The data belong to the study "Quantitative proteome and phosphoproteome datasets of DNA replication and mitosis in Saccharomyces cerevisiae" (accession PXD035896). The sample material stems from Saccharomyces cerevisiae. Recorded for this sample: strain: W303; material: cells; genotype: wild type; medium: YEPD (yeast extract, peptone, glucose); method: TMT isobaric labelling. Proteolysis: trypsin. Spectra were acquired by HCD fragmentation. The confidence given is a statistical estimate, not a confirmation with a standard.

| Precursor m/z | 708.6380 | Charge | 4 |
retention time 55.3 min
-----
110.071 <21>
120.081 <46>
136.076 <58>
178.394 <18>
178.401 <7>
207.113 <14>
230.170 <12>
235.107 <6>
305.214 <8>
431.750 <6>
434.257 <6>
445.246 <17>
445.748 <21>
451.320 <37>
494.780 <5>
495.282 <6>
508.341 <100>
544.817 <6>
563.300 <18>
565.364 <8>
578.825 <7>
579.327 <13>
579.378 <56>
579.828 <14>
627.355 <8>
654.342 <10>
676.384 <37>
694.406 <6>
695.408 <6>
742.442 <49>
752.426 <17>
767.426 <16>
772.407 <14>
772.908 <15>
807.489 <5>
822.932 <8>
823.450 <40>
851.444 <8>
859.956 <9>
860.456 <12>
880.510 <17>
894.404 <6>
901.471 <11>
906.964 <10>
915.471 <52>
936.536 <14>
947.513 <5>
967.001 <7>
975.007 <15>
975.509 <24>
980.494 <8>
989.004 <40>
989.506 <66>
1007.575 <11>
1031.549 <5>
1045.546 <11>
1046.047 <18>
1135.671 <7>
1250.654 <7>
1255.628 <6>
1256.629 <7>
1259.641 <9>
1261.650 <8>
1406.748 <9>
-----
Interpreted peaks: 110.071 = imm(H), 120.081 = imm(F), 136.076 = imm(Y), 207.113 = internal YA-28, 235.107 = internal YA, 305.214 = cleaved tag, 434.257 = b_1, 451.320 = y_1, 508.341 = y_2, 563.300 = b_2, 579.378 = y_3, 676.384 = b_3, 742.442 = y_4, 772.407 = b_11(2+), 772.908 = b_11(2+) isotope, 822.932 = b_12(2+), 823.450 = b_4, 851.444 = b_13(2+), 906.964 = b_14-17(2+), 915.471 = b_14(2+), 936.536 = b_5, 980.494 = b_15-17(2+), 989.004 = b_15(2+), 989.506 = b_15(2+) isotope, 1007.575 = b_6, 1045.546 = b_16(2+), 1046.047 = b_16(2+) isotope, 1250.654 = b_8, 1406.748 = b_10
First choice: [+304.2071]-EEIFIANEGVHTGQFIYAGK[+304.2071] (99%)
PTMs: a TMTpro tag on the N-terminus and a TMTpro tag on K20
Chemical formula: C118[13C]14H201N27[15N]4O37
Calculated mass: 2830.5151 Da
Error: +2.8 ppm
Cleavages seen: 17 of 19
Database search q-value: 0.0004
Protein's organism: Saccharomyces cerevisiae
Observed mass: 2830.523 Da